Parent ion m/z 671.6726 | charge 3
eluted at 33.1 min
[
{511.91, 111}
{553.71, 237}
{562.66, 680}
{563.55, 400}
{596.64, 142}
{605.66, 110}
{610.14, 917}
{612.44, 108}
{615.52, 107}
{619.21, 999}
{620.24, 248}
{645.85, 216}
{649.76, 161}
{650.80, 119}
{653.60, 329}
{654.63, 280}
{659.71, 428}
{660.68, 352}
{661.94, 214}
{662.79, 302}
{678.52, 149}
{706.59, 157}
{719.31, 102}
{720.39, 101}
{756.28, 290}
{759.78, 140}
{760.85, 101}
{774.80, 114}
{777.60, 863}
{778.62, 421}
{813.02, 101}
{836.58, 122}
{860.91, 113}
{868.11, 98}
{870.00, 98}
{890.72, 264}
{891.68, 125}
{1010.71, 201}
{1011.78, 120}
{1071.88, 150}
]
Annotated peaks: 678.52 y6; 777.60 y7; 890.72 y8; 511.91 b9^2+; 562.66 b10^2+; 619.21 b11^2+; 719.31 b13^2+; 659.71 b12-18^2+; 553.71 y10^2+ or b10-18^2+; 610.14 b11-18^2+ or y11^2+; 778.62 y7 iso1; 891.68 y8 iso1
Assignment: AHIHSTFNNTIVTVSDEK
How sure: 0.80
Other candidates: something else (0.20)
Neutral mass: 2011.996 Da

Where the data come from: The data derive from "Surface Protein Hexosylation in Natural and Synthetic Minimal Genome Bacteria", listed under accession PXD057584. The study covers Mycoplasmoides genitalium G37 and Mycoplasma mycoides subsp. capri str. GM12. Sample conditions: strain: JCVI-Syn3A; material: membrane-enriched cell fraction; genotype: synthetic minimal genome; medium: SP4 medium with 3 mg/mL maltose; time: stationary phase; extract: trypsin/Lys-C digest, C18 cleanup. Digested with trypsin. Analysis was carried out on LTQ Orbitrap Velos Pro. Fragment masses are of low resolution, good to about 0.5 m/z.